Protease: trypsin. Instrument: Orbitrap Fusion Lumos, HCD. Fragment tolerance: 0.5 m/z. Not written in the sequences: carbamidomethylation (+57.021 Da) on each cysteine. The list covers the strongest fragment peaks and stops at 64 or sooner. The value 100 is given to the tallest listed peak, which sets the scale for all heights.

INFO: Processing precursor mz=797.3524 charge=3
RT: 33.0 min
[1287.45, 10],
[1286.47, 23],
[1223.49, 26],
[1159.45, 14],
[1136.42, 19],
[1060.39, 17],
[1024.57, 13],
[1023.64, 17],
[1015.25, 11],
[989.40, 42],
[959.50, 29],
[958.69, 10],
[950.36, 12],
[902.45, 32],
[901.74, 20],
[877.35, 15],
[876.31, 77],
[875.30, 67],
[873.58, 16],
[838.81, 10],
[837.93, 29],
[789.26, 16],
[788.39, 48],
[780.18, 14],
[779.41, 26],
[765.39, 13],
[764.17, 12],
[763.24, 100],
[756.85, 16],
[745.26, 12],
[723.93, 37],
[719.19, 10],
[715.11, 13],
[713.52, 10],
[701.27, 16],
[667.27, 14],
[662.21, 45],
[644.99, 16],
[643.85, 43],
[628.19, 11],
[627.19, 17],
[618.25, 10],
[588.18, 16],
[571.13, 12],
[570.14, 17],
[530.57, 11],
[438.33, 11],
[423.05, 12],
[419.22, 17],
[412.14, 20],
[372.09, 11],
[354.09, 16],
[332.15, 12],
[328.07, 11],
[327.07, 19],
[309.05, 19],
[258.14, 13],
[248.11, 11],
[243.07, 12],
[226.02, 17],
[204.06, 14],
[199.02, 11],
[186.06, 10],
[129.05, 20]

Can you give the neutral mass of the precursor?
2389.035 Da, the result of (m/z minus 1.00728) times 3.

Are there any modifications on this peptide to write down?
No, none.

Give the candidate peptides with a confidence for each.
ESQENGAVECPEGKPCLNSER (confidence 99%)

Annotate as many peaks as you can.
199.02: b2-H2O | 327.07: b3-H2O | 438.33: y7^2 | 570.14: b5-H2O | 588.18: b5 | 618.25: y5 | 627.19: b6-H2O | 643.85: y11^2 | 723.93: y12^2 | 788.39: y13^2 | 837.93: y14^2 | 873.58: y15^2 | 875.30: y7 | 1023.64: y18^2 | 1060.39: y9 | 1286.47: y11 | 1287.45: y11+i

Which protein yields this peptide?
Uncharacterized protein (A0A913XII8), residues 52 to 72.

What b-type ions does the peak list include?
b5.

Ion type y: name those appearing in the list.
y5, y7, y9, y11, y12, y13, y14, y15 and y18.